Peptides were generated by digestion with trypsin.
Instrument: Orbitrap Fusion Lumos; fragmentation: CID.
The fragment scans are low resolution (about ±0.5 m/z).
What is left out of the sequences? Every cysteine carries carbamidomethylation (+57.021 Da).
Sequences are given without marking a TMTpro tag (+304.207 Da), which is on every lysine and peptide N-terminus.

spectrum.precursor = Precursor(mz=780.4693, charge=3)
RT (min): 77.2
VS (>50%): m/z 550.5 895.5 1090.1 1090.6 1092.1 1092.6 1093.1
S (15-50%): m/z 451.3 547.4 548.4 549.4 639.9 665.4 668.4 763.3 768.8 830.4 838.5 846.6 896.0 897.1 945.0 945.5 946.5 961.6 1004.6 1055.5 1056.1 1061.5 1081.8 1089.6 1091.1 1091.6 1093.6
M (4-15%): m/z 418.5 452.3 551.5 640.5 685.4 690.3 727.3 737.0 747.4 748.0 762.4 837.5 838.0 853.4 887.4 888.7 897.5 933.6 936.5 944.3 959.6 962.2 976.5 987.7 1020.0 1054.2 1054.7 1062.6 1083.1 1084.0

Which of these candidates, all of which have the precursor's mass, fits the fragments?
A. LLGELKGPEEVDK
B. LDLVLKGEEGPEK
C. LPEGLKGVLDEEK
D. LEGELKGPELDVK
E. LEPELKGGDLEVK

Select D (LEGELKGPELDVK).

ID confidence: confident
Fragment assignments: y1 451.3, y1 M+1 452.3, b2 547.4, y2 550.5, y2 M+1 551.5, b6^2+ 639.9, y3 665.4, b7^2+ 668.4, y8^2+ 747.4, b10^2+ 838.0, b5 846.6, b11^2+ 895.5, b12^2+ 945.0, y12^2+ 961.6, y6 1004.6, y7 1061.5, y7 M+1 1062.6